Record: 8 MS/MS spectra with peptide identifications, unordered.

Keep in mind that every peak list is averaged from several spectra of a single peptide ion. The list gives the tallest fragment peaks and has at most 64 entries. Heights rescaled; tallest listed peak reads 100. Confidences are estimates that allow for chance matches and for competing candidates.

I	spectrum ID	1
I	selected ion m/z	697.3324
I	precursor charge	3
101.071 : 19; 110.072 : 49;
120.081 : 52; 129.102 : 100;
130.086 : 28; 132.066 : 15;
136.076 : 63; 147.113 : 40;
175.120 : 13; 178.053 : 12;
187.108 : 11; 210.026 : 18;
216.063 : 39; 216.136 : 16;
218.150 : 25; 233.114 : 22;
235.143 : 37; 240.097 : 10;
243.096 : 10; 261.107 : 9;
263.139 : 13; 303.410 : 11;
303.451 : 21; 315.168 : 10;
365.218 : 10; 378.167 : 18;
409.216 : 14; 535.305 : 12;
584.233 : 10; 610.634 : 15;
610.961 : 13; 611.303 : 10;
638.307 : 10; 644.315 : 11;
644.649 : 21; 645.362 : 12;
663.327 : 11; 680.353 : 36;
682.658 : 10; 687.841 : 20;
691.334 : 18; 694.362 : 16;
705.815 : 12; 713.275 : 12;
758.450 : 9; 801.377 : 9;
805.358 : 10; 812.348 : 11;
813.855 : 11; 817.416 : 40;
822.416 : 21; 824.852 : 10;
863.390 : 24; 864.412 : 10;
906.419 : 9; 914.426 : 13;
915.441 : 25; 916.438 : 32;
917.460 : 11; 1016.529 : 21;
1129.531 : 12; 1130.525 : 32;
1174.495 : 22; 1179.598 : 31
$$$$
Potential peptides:
1) (+58.01)-TTGEHEVSFQVHSEVFAK	firm
Mods: carboxymethylation on the N-terminus
From protein: Large ribosomal subunit protein bL9 (rplI, P0A7R1)
Fragment assignments: immonium Q at 101.071, immonium H at 110.072, immonium F at 120.081, y1-H2O at 129.102, y1-NH3 at 130.086, a1 at 132.066, y1 at 147.113, int. VS at 187.108, y2 at 218.150, a2 at 233.114, b2-H2O at 243.096, b2 at 261.107, y3 at 365.218, y7 2+ at 409.216, b5 at 584.233, y16 3+ at 610.634, y16 3+ 13C at 610.961, y16 3+ 13C2 at 611.303, y17 3+ at 644.315, y17 3+ 13C at 644.649, y6-NH3 at 663.327, y6 at 680.353, parent-H2O 3+ at 691.334, b12 2+ at 705.815, b6 at 713.275, b14-NH3 2+ at 805.358, b7 at 812.348, b14 2+ at 813.855, y7 at 817.416, y14 2+ at 822.416, b15 2+ at 863.390, y16-H2O 2+ at 906.419, y16 2+ at 915.441, b10 at 1174.495

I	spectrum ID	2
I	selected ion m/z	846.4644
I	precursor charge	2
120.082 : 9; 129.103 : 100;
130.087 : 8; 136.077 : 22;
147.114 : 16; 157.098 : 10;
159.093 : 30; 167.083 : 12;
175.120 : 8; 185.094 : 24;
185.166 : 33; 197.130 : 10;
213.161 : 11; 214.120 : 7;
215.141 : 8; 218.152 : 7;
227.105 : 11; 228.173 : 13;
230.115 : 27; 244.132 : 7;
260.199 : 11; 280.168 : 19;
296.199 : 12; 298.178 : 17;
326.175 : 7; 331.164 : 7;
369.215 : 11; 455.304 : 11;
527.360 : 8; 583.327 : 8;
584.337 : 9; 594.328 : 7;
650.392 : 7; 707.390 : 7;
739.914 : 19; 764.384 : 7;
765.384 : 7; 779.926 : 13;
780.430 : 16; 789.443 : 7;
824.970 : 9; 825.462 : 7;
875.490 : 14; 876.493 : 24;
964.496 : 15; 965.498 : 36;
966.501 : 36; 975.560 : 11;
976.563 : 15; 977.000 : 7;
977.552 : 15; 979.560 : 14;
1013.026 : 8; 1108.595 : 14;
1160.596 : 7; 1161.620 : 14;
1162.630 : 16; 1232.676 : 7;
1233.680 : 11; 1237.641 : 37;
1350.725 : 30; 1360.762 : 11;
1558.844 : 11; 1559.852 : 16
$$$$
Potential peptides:
1) (+43.01)-AVKIEESEINYLLK	firm
Mods: carbamylation on the N-terminus
Fragment assignments: y1-H2O at 129.103, y1-NH3 at 130.087, immonium Y at 136.077, y1 at 147.114, b2 at 214.120, y2 at 260.199, b4 at 455.304, y5 at 650.392, y12 2+ at 739.914, y13 2+ at 789.443, y7-NH3 at 875.490, y8 at 979.560, y9 at 1108.595, y10 at 1237.641, y11 at 1350.725

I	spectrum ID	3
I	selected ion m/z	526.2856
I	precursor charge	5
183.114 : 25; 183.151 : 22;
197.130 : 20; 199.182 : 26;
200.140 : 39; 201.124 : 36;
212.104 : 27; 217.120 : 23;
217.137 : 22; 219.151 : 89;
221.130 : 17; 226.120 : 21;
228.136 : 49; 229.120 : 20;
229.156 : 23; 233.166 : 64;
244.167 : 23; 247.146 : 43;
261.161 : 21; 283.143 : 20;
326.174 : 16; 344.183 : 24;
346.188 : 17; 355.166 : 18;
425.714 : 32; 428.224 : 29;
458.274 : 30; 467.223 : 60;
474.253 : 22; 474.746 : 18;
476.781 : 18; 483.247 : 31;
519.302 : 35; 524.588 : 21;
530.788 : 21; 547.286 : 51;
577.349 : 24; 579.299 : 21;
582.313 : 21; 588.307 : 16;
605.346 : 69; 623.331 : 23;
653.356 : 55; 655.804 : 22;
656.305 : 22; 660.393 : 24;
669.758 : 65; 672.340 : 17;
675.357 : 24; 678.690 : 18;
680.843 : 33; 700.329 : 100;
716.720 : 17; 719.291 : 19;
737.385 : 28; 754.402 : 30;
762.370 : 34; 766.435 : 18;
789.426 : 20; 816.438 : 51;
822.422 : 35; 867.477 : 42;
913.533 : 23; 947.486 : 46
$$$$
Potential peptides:
1) TWSRRSTIFPNMIGLTIAVHNGR	good
Mods: none
From protein: Small ribosomal subunit protein uS19 (rpsS, P0A7U3)
Fragment assignments: y5-NH3 2+ at 283.143, b5 2+ at 344.183, y3 at 346.188, y8-NH3 2+ at 425.714, y4 at 483.247, y10 2+ at 519.302, y15 3+ at 547.286, y5 at 582.313, y6 at 653.356, y7 at 766.435, y8 at 867.477

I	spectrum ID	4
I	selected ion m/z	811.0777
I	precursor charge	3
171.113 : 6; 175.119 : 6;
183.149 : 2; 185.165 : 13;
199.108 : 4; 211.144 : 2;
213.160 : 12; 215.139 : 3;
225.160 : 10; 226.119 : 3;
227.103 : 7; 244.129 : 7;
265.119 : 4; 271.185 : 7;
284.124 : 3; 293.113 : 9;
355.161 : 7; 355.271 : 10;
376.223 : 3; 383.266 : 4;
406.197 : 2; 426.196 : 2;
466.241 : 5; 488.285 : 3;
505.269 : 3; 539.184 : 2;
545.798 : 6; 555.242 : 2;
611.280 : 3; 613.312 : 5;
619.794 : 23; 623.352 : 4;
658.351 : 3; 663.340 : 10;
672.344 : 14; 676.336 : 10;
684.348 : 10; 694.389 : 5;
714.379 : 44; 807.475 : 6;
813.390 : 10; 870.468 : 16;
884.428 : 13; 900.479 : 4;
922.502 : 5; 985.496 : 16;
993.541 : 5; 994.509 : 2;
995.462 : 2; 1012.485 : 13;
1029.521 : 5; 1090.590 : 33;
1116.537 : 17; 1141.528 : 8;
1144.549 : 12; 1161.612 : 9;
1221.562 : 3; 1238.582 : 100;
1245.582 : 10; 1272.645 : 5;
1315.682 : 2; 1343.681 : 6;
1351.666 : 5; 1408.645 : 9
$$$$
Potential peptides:
1) LDTGMHRLGVLPEQAEAFYQR	firm
Mods: none
Fragment assignments: y1 at 175.119, int. PEQ at 355.161, int. LGVL at 383.266, b7 2+ at 406.197, int. PEQA at 426.196, y3 at 466.241, int. PEQAE at 555.242, y10-NH3 2+ at 611.280, y4 at 613.312, y10 2+ at 619.794, y11 2+ at 676.336, y5 at 684.348, y6 at 813.390, y7 at 884.428, y8-NH3 at 995.462, y8 at 1012.485, y9 at 1141.528, y10-NH3 at 1221.562, y10 at 1238.582, y11 at 1351.666

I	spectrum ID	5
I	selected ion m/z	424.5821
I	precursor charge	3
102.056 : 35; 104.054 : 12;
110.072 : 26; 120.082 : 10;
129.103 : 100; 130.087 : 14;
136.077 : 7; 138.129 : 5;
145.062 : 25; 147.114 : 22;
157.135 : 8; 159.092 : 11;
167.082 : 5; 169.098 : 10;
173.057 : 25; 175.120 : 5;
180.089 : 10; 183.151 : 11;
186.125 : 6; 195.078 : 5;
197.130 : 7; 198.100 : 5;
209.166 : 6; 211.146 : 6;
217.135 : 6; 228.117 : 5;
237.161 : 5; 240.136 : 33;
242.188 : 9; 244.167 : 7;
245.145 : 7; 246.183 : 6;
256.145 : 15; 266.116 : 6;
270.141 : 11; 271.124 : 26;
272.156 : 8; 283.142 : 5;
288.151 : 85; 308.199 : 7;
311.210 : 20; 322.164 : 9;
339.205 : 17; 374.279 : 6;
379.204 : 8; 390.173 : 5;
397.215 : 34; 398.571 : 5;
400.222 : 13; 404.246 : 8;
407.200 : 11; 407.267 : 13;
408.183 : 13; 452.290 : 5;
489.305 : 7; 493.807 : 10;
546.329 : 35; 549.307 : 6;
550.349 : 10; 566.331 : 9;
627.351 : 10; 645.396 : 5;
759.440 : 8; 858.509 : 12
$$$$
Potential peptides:
1) (+43.01)-ELKVNVGDKVK	firm
Mods: carbamylation on the N-terminus
From protein: Dihydrolipoyllysine-residue acetyltransferase component of pyruvate dehydrogenase complex (aceF, P06959)
Fragment assignments: immonium E at 102.056, y1-H2O at 129.103, y1-NH3 at 130.087, a1 at 145.062, y1 at 147.114, b1 at 173.057, y2 at 246.183, y3 at 374.279, b3-NH3 at 397.215, int. VGDK at 400.222, y4 at 489.305, y9 2+ at 493.807, y5 at 546.329, y10 2+ at 550.349, b5 at 627.351, y6 at 645.396, y7 at 759.440, y8 at 858.509

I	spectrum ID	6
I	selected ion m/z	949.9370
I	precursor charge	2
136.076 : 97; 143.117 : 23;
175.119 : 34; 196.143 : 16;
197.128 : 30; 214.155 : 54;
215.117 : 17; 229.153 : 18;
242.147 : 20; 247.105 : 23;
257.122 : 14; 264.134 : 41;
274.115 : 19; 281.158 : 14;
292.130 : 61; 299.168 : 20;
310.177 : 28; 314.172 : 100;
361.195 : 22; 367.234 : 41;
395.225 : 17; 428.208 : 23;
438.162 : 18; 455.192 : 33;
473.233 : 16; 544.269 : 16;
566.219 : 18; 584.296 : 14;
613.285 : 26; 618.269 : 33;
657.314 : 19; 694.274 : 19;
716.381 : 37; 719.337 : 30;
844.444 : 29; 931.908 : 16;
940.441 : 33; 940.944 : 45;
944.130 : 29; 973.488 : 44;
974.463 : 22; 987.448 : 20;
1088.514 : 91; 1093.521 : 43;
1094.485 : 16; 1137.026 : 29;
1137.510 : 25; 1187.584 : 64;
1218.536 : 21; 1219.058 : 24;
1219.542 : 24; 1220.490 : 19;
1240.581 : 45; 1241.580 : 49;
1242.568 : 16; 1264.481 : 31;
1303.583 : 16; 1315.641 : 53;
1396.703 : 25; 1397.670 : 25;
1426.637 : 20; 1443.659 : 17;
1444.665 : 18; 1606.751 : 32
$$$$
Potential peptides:
1) QYYQ(+0.98)QVDEQGNALWR	good
Mods: deamidation on Q4
From protein: Oxygen-independent coproporphyrinogen III oxidase (hemN, P32131)
Fragment assignments: immonium Y at 136.076, y1 at 175.119, a2 at 264.134, b2-H2O at 274.115, b2 at 292.130, int. NAL at 299.168, y2 at 361.195, b3-NH3 at 438.162, b3 at 455.192, b4-H2O at 566.219, y6 at 716.381, y7 at 844.444, parent-H2O 2+ at 940.944, y8 at 973.488, y9 at 1088.514, y10 at 1187.584, y11 at 1315.641

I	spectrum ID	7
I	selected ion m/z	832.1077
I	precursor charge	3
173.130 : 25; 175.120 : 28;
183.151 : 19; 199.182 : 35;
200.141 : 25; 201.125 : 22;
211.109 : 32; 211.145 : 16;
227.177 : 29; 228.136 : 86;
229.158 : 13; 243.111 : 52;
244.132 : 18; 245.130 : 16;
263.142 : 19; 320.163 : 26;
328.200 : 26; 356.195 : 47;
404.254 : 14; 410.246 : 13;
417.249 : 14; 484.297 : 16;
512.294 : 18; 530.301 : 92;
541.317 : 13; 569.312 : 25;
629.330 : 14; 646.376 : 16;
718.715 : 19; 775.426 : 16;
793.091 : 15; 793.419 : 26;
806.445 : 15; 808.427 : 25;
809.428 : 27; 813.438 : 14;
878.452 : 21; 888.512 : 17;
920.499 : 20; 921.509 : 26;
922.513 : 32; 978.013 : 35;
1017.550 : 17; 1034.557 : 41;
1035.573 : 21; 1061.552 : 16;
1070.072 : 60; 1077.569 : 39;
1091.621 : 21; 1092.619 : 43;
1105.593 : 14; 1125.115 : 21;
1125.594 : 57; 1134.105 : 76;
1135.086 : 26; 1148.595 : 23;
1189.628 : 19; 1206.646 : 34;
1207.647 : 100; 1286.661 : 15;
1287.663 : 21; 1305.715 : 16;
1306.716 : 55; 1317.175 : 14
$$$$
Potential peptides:
1) VQQAIDTITLLQMEIEELKEK + a sodium ion in place of a proton (+21.982 Da) (site open)	firm
From protein: Cell division protein ZapB (zapB, P0AF36)
Fragment assignments: a2 at 200.141, b2-NH3 at 211.109, b2 at 228.136, a3 at 328.200, b3 at 356.195, y3 at 404.254, y5 at 646.376, y6 at 775.426, y13 2+ at 813.438, y7 at 888.512, y15 2+ at 920.499, y16 2+ at 978.013, y17 2+ at 1034.557, y18-NH3 2+ at 1061.552, y18 2+ at 1070.072, y19-NH3 2+ at 1125.594, y19 2+ at 1134.105, y20-NH3 2+ at 1189.628

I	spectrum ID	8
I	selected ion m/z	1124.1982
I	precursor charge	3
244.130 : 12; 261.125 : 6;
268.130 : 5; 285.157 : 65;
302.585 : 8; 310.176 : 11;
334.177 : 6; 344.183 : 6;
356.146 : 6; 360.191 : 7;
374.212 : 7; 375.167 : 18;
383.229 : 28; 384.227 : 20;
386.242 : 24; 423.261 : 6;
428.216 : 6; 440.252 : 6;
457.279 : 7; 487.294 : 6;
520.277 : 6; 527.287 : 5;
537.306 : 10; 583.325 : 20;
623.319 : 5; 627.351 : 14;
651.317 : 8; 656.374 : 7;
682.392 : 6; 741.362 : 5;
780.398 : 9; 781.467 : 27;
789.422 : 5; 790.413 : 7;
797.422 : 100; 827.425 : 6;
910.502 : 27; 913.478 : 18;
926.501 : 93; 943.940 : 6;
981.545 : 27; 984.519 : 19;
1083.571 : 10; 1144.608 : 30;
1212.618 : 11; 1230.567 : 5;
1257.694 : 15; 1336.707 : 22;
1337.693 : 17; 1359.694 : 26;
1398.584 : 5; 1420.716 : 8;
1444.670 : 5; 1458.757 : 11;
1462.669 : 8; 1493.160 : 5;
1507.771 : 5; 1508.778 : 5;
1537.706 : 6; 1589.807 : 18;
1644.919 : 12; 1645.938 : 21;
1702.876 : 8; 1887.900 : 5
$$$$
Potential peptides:
1) NVAVFD(+45.99)TAFHQTMPEESYLYALPYNLYK	good
Mods: methylthio (MMTS) blocking on D6
From protein: Acetate kinase (ackA, P0A6A3)
Fragment assignments: b3-NH3 at 268.130, b3 at 285.157, y2 at 310.176, int. PEE at 356.146, int. LPY at 374.212, int. PYN at 375.167, b4 at 384.227, y3 at 423.261, y4-NH3 at 520.277, y4 at 537.306, int. PYNLY at 651.317, y6-NH3 at 780.398, y6 at 797.422, y7 at 910.502, y8 at 981.545, y9 at 1144.608, y10 at 1257.694

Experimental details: The sample was taken from Escherichia coli. Fragmentation mode: HCD.